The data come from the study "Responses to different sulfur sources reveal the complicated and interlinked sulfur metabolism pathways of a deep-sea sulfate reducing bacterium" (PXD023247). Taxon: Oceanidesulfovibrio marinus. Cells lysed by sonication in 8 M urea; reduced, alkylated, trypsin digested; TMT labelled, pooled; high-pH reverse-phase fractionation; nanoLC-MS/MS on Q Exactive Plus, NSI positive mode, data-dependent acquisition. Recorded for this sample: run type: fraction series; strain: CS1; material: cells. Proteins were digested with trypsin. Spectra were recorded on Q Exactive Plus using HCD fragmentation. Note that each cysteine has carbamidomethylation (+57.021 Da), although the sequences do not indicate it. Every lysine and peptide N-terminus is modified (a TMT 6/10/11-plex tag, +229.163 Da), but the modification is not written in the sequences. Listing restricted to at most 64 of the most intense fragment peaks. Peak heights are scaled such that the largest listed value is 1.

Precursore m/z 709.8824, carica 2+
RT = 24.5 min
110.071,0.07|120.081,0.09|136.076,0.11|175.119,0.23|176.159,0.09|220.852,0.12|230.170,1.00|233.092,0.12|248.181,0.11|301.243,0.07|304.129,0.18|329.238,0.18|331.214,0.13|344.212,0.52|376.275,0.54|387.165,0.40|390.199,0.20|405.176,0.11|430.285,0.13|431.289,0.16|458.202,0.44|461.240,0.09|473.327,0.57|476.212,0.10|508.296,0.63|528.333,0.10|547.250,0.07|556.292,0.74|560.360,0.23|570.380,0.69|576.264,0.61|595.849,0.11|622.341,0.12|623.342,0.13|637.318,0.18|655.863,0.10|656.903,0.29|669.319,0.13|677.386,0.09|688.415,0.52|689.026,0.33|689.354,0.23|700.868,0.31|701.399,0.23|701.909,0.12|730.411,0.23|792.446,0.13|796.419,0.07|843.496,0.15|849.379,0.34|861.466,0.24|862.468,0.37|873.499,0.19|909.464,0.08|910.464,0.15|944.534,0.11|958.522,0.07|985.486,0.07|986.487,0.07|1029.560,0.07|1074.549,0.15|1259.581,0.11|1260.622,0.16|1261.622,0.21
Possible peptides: {"CADICPPK": "99%"}
Modifications: only the fixed ones
Molecular formula: C55[13C]8H105N13[15N]2O17S2
Monoisotopic mass: 1417.7463 Da
Explained intensity: 35%
Bonds covered: 7 of 7
Residues whose order the peaks leave open: none
Fragment assignments:
110.071,0.07 = n/a|120.081,0.09 = n/a|136.076,0.11 = n/a|175.119,0.23 = n/a|176.159,0.09 = n/a|220.852,0.12 = n/a|230.170,1.00 = cleaved tag|233.092,0.12 = n/a|248.181,0.11 = n/a|301.243,0.07 = n/a|304.129,0.18 = n/a|329.238,0.18 = n/a|331.214,0.13 = n/a|344.212,0.52 = n/a|376.275,0.54 = y1|387.165,0.40 = n/a|390.199,0.20 = b1|405.176,0.11 = n/a|430.285,0.13 = n/a|431.289,0.16 = n/a|458.202,0.44 = n/a|461.240,0.09 = b2|473.327,0.57 = y2|476.212,0.10 = n/a|508.296,0.63 = n/a|528.333,0.10 = n/a|547.250,0.07 = n/a|556.292,0.74 = n/a|560.360,0.23 = n/a|570.380,0.69 = y3|576.264,0.61 = b3|595.849,0.11 = n/a|622.341,0.12 = n/a|623.342,0.13 = n/a|637.318,0.18 = n/a|655.863,0.10 = n/a|656.903,0.29 = n/a|669.319,0.13 = n/a|677.386,0.09 = n/a|688.415,0.52 = n/a|689.026,0.33 = n/a|689.354,0.23 = b4|700.868,0.31 = prec-H2O^2+|701.399,0.23 = n/a|701.909,0.12 = n/a|730.411,0.23 = y4|792.446,0.13 = n/a|796.419,0.07 = n/a|843.496,0.15 = y5|849.379,0.34 = b5|861.466,0.24 = n/a|862.468,0.37 = n/a|873.499,0.19 = n/a|909.464,0.08 = n/a|910.464,0.15 = n/a|944.534,0.11 = n/a|958.522,0.07 = y6|985.486,0.07 = n/a|986.487,0.07 = n/a|1029.560,0.07 = y7|1074.549,0.15 = n/a|1259.581,0.11 = n/a|1260.622,0.16 = n/a|1261.622,0.21 = n/a